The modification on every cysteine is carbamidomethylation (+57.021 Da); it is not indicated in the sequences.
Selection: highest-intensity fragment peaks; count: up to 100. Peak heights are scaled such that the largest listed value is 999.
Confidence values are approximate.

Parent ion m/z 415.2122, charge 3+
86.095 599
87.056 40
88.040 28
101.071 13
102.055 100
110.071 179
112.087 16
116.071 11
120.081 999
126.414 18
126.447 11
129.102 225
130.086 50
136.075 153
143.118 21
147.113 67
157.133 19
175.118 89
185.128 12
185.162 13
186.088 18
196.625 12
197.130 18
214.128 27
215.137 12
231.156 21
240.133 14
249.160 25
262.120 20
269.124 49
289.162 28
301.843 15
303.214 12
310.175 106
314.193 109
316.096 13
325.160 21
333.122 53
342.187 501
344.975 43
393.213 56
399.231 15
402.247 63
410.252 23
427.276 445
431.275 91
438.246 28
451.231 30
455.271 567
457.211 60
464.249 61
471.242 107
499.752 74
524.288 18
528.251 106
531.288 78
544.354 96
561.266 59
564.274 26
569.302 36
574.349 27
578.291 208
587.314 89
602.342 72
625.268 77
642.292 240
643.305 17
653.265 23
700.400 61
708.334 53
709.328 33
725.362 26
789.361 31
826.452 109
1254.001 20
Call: RGQIFNAM[Oxidation]YK, probability 99%
Mods: oxidation on M8 | Theoretical neutral mass: 1242.6179 Da | Error: -2.5 ppm | Share of listed intensity explained: 73% | Protein's organism: Sordaria macrospora | Observed mass: 1242.615 Da | Residues the ladder does not order: R1-G2
Ions assigned: 86.10 [immonium L/I]; 87.06 [immonium N]; 101.07 [immonium Q]; 112.09 [immonium R-NH3]; 120.08 [immonium F]; 129.10 [y1-H2O]; 130.09 [y1-NH3]; 136.08 [immonium Y]; 147.11 [y1]; 186.09 [internal-GQ]; 214.13 [b2]; 262.12 [internal-FN]; 310.18 [y2]; 314.19 [a3]; 325.16 [b3-NH3]; 333.12 [internal-NAM[Oxidation]]; 342.19 [b3]; 393.21 [y3-CH4SO]; 427.28 [a4]; 438.25 [b4-NH3]; 455.27 [b4]; 457.21 [y3]; 464.25 [y4-CH4SO]; 528.25 [y4]; 574.35 [a5]; 578.29 [y5-CH4SO]; 602.34 [b5]; 625.27 [y5-NH3]; 642.29 [y5]; 725.36 [y6-CH4SO]; 789.36 [y6]

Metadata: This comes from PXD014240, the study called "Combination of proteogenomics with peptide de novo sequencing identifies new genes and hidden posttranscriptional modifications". Species of origin: Sordaria macrospora. Sample conditions: strain: R19027 (wild type); genotype: wild type; genome: PRJNA391581; material: mycelium; time: 7 days; medium: BMM liquid medium; method: trypsin digestion, pH 8. The proteins underwent trypsin digestion.